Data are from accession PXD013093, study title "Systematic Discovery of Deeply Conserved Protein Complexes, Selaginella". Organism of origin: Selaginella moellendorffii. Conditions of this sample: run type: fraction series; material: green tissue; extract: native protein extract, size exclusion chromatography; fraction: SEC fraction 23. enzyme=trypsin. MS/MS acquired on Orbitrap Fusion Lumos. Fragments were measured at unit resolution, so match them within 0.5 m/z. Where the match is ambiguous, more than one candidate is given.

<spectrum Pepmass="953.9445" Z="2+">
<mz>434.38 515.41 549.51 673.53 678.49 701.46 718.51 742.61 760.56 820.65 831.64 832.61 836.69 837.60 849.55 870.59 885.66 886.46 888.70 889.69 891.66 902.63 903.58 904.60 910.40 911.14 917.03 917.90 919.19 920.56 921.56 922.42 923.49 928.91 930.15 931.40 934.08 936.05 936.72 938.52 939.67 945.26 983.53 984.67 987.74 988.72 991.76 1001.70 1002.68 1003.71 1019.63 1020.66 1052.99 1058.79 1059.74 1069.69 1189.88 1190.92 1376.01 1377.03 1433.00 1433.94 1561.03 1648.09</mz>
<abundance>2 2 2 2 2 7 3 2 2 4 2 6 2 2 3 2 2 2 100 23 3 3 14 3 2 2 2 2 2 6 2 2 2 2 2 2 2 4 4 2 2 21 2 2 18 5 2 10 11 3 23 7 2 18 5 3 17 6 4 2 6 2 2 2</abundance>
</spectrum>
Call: QMSQGWMAVPLEDSATR - 0.99
Mods: none
Calculated monoisotopic mass: 1905.8713 Da
Error: +1.6 ppm
Backbone bonds with an ion: 9 of 16
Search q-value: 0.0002
Organism: Selaginella moellendorffii
Observed mass: 1905.874 Da
Annotation: 515.41 [b5-NH3+], 549.51 [y5+], 678.49 [y6+], 701.46 [b6-NH3+], 718.51 [b6+], 832.61 [b7-NH3+], 849.55 [b7+], 888.70 [y8+], 889.69 [y8+ iso1], 902.63 [b8-H2O+], 903.58 [b8-NH3+], 904.60 [b8-NH3+ iso1], 920.56 [b8+], 921.56 [b8+ iso1], 945.26 [prec-H2O++], 987.74 [y9+], 988.72 [y9+ iso1], 1001.70 [b9-H2O+], 1002.68 [b9-NH3+], 1003.71 [b9-NH3+ iso1], 1019.63 [b9+], 1020.66 [b9+ iso1], 1058.79 [y10+], 1059.74 [y10+ iso1], 1189.88 [y11+], 1190.92 [y11+ iso1], 1376.01 [y12+], 1377.03 [y12+ iso1], 1433.00 [y13+], 1433.94 [y13+ iso1], 1648.09 [y15+]